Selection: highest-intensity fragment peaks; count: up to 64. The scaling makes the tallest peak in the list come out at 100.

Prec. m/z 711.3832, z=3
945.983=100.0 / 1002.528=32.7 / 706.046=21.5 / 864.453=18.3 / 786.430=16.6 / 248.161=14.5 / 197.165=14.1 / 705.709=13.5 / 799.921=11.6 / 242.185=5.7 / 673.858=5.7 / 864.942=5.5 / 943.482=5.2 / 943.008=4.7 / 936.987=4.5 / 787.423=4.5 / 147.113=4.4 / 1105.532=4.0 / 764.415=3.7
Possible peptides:
- KIYEAAAREEGKPEQAITK | very likely, 90%
Mods: none | Elemental formula: C93H154N26O31 | Monoisotopic mass: 2131.1273 Da | Intensity explained: 89% | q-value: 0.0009 | Protein match: Elongation factor Ts (tsf, Q0RDQ5) | Residues: 130-148 | Taxon: Frankia alni
Annotation:
y1: 147.113
b2: 242.185
y2: 248.161
b12(2+): 673.858
p-17(3+): 705.709
p-17(3+) isotope: 706.046
y14(2+): 764.415
y7: 786.430
y15(2+): 799.921
y16(2+): 864.453
y17-18(2+): 936.987
b17(2+): 943.008
y17(2+): 945.983
y18(2+): 1002.528

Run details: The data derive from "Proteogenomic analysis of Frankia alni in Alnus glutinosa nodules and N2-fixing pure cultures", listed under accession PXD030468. The sample material stems from Frankia alni. Sample details: strain: ACN14a. Enzymatic digestion was performed using trypsin. The mass spectrometer was Q Exactive HF.